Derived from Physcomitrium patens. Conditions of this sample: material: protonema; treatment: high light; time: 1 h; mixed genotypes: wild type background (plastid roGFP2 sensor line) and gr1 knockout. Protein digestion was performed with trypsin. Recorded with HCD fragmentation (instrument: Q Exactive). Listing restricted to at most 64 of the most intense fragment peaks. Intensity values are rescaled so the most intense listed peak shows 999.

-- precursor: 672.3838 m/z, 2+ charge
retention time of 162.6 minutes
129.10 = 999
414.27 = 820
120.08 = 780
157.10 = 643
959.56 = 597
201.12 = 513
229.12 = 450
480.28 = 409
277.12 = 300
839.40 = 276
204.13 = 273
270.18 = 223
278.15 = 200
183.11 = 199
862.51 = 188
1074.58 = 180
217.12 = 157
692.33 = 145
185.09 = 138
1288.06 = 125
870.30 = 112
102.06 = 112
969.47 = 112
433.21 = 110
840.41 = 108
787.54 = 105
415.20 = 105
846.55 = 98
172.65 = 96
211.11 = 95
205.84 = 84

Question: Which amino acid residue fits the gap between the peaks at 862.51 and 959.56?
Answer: The residue mass of proline (P) is 97.05, which matches the gap of 97.05.

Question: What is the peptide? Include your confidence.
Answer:
  GVLDPSFTLPIGK, almost certain

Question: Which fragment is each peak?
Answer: 120.08 imm(F); 129.10 a2; 157.10 b2; 185.09 internal PS; 201.12 internal LD-CO; 204.13 y2; 229.12 internal LD; 270.18 b3; 414.27 y4; 433.21 internal PSFT; 480.28 y9 2+; 862.51 y8; 959.56 y9; 1074.58 y10

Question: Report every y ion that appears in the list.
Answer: y2, y4, y8, y9 and y10.

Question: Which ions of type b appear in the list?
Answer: b2 and b3.